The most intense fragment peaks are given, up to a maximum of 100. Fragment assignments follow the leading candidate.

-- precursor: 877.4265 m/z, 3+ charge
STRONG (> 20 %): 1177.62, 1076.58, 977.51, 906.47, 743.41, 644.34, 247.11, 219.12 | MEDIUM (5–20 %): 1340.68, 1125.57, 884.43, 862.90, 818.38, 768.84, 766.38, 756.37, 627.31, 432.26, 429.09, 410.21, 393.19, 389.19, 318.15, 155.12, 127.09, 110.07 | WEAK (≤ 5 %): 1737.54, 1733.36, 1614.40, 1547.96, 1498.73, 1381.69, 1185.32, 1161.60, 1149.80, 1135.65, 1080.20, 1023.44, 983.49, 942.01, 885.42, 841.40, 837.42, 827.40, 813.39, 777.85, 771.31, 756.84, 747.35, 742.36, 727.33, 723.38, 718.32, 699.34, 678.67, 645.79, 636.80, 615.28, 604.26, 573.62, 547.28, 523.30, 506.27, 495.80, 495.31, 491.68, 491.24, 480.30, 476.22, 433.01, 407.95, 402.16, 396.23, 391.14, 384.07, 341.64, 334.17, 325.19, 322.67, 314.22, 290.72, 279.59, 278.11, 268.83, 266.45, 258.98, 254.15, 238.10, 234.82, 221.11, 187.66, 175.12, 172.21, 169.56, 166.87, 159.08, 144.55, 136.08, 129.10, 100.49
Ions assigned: 644.34 -> y6, 977.51 -> y9, 906.47 -> y8, 1076.58 -> y10, 743.41 -> y7, 1177.62 -> y11, 432.26 -> y4, 1340.68 -> y12, 110.07 -> immonium H, 862.90 -> b15 2+, 393.19 -> b3-NH3, 768.84 -> b13-H2O 2+, 818.38 -> b14-H2O 2+, 766.38 -> b6, 627.31 -> y6-NH3, 410.21 -> b3, 523.30 -> b4, 636.80 -> b11-H2O 2+, 136.08 -> immonium Y, 495.31 -> a4, 777.85 -> b13 2+, 727.33 -> b12 2+, 322.67 -> y6 2+, 645.79 -> b11 2+, 547.28 -> y5, 718.32 -> b12-H2O 2+, 175.12 -> y1, 159.08 -> GT internal, 506.27 -> b4-NH3
Peptide candidates: {"(+43.01)-KTHIQDNHDGTYTVAYVPDVTGR": "99%"}
Modified residues: carbamylation on the N-terminus; Molecular formula: C113H172N34O39; Calculated mass: 2629.2521 Da; Backbone bonds with an ion: 13 of 22; Source protein: Filamin-A (FLNA, P21333); Neutral mass: 2629.258 Da; Order not shown by the fragments: K1-H3, Q5-D6, N7-T11, V20-G22

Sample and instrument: Organism: Homo sapiens. Sample details: clinical group: histologically normal; time: adult; material: platelets; extract: SDS-PAGE gel protein fractionation; method: gel fractionation, LTQ Orbitrap Velos; fraction: 38. The digestion used trypsin. Method used for fragmentation: HCD.